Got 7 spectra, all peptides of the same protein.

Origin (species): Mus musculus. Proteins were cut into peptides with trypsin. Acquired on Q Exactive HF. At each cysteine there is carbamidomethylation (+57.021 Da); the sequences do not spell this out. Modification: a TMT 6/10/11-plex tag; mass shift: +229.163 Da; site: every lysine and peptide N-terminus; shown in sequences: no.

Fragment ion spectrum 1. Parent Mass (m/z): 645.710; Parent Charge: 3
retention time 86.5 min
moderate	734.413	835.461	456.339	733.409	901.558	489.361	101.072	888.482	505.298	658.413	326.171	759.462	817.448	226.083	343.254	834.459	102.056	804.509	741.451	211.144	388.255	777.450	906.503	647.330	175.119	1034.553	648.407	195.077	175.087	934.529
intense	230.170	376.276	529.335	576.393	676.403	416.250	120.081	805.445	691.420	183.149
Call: WLFETQPLDSIK [secure]
Peak identities:
101.072,imm(Q)
102.056,imm(E)
120.081,imm(F)
183.149,PL-CO internal
211.144,PL internal
230.170,intact tag
326.171,PLD internal
376.276,y1
388.255,a1
416.250,b1
489.361,y2
529.335,b2
576.393,y3
648.407,a3
676.403,b3
691.420,y4
777.450,a4
804.509,y5
805.445,b4
888.482,b5-H2O
901.558,y6
1034.553,b6

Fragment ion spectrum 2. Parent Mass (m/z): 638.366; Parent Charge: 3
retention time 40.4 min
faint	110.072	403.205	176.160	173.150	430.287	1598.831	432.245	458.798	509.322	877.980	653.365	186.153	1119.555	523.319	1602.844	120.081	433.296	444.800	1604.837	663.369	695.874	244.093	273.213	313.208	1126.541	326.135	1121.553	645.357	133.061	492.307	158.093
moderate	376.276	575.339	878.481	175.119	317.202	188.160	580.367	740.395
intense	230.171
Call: SLKEEQCGFK [secure]
Peak identities:
120.081,imm(F)
230.171,intact tag
317.202,b1
376.276,y1
430.287,b2
458.798,b4²⁺
523.319,b5²⁺
580.367,y3
695.874,b8²⁺
740.395,y4
1126.541,y7

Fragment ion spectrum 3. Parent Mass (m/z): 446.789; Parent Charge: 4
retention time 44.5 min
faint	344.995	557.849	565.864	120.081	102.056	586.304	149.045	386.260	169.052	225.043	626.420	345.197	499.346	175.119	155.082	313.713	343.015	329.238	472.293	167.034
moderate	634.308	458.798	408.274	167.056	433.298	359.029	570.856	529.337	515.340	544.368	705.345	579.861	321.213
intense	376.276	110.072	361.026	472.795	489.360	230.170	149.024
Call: VKEEITHIK [secure]
Peak identities:
102.056,imm(E)
110.072,imm(H)
230.170,intact tag
313.713,y3²⁺
329.238,b1
376.276,y1
408.274,b3²⁺
472.795,b4²⁺
489.360,y2
529.337,b5²⁺
570.856,b6-H2O²⁺
579.861,b6²⁺
626.420,y3

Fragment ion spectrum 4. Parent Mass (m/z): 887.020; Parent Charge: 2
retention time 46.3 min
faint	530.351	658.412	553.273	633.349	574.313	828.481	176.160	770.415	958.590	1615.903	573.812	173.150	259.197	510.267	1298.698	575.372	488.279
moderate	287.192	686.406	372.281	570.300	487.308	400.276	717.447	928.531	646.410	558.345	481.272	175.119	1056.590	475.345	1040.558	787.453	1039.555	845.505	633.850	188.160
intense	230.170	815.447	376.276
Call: GISAQEIQAGNVK [secure]
Peak identities:
230.170,intact tag
259.197,a1
287.192,b1
372.281,a2
376.276,y1
400.276,b2
475.345,y2
487.308,b3
530.351,a4
558.345,b4
646.410,y4
658.412,a5
686.406,b5
717.447,y5
787.453,a6
815.447,b6
828.481,y6-NH3
845.505,y6
928.531,b7
958.590,y7
1039.555,b8-NH3
1040.558,b8-NH3 13C
1056.590,b8
1298.698,b11

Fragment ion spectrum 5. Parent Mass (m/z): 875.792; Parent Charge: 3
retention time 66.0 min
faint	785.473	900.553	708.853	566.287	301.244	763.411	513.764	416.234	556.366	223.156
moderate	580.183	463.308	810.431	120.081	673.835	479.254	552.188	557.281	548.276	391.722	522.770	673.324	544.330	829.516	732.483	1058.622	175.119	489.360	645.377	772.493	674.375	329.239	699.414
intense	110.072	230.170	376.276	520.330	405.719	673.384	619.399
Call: SLNEHFSSVDAFDSQIVGSK [secure]
Peak identities:
110.072,imm(H)
120.081,imm(F)
223.156,y2-H2O²⁺
230.170,intact tag
376.276,y1
405.719,b5²⁺
463.308,y2
479.254,b6²⁺
513.764,b7-H2O²⁺
520.330,y3
522.770,b7²⁺
544.330,b3
557.281,b8-H2O²⁺
566.287,b8²⁺
619.399,y4
708.853,b11²⁺
732.483,y5
810.431,b5

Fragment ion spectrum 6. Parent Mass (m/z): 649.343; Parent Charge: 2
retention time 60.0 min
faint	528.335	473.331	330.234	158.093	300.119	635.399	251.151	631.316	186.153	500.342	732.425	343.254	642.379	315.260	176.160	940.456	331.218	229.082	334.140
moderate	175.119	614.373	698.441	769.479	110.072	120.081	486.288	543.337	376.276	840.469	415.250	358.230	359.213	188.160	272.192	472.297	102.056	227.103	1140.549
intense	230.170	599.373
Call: QGIFGEFDR [secure]
Peak identities:
102.056,imm(E)
120.081,imm(F)
158.093,y1-NH3
175.119,y1
230.170,intact tag
330.234,a1
334.140,FGE internal
358.230,b1
415.250,b2
500.342,a3
528.335,b3
732.425,b5
940.456,y8

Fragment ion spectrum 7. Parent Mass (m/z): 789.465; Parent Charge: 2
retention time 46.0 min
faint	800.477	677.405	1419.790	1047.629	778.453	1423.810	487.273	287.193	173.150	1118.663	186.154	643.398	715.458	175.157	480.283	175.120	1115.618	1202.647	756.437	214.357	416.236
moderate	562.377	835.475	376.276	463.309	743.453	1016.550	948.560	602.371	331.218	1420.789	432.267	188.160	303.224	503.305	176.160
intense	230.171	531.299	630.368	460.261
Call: TEAVIGTDVSK [secure]
Peak identities:
230.171,intact tag
303.224,a1
331.218,b1
376.276,y1
432.267,a2
460.261,b2
463.309,y2
503.305,a3
531.299,b3
562.377,y3
602.371,a4
630.368,b4
677.405,y4
715.458,a5
743.453,b5
778.453,y5
800.477,b6
835.475,y6
948.560,y7
1016.550,b8
1047.629,y8
1115.618,b9
1118.663,y9
1202.647,b10

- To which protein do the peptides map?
  Xin actin-binding repeat-containing protein 2 (Xirp2, Q4U4S6).